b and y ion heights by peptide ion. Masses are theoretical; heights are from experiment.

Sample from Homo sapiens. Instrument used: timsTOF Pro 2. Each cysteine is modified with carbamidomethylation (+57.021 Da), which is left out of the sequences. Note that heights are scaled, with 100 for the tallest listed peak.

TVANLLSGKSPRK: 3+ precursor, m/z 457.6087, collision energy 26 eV
303.214 36 y2
380.227 51 y7++
400.267 32 y3
436.769 100 y8++
486.280 36 b10++
487.299 21 y4
493.311 85 y9++
499.287 23 b5
550.333 48 y10++
585.851 82 y11++
615.394 29 y5
635.385 32 y12++
672.415 31 y6
759.447 39 y7
872.531 17 y8
985.615 18 y9

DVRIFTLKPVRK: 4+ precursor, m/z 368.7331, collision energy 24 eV
371.204 67 b3
421.285 100 y7++
484.288 47 b4
494.819 81 y8++
499.335 83 y4
627.430 50 y5
631.356 40 b5
732.404 60 b6
740.514 35 y6
841.562 34 y7

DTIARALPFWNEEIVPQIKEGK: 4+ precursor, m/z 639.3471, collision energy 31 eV
217.082 51 b2
330.166 44 b3
371.216 74 b7++
400.237 66 y7++
419.743 53 b8++
449.771 44 y8++
461.272 23 y4
506.314 49 y9++
557.304 30 b5
570.835 60 y10++
574.356 33 y5
628.341 47 b6
635.356 84 y11++
643.338 62 b11++
692.378 40 y12++
702.414 23 y6
707.859 43 b12++
741.425 65 b7
785.417 75 y13++
799.467 100 y7
898.536 60 y8
907.478 38 y15++
926.983 34 b16++
964.020 26 y16++
985.547 49 b9
1011.620 37 y9
1111.602 30 b19++
1140.662 14 y10
1269.705 49 y11
1285.669 47 b11
1383.748 28 y12

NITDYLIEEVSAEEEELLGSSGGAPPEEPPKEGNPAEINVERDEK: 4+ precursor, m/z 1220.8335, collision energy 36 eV
228.134 84 b2
276.155 99 y2
329.182 60 b3
444.209 96 b4
607.272 63 b5
720.356 24 b6
833.440 86 b7
962.483 57 b8
1091.526 8 b9
1187.580 96 y21++
1190.594 47 b10
1223.098 100 y22++
1277.626 35 b11

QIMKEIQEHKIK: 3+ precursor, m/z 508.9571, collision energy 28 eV
260.197 29 y2
373.190 30 b3
388.292 51 y3
500.760 42 b8++
512.793 46 y8++
525.351 3 y4
576.840 35 y9++
630.328 42 b5
642.361 77 y10++
654.393 33 y5
689.879 45 b11++
698.903 34 y11++
743.412 36 b6
782.452 100 y6
895.536 8 y7
1000.513 28 b8
1024.579 29 y8
1152.674 32 y9

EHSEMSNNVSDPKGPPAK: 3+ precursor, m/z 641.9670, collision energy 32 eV
465.175 66 b8++
469.277 84 y5
694.425 100 y7
721.359 67 y14++
785.880 73 y15++
809.452 47 y8
815.299 33 b7
829.396 16 y16++
889.394 99 b17++
896.484 29 y9
929.342 26 b8
1310.670 37 y13

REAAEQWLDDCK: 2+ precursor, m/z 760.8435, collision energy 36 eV
307.143 59 y2
422.170 56 y3
428.225 48 b4
537.197 39 y4
557.268 46 b5
650.281 6 y5
685.326 46 b6
836.361 100 y6
871.406 18 b7
1099.517 36 b9
1214.544 26 b10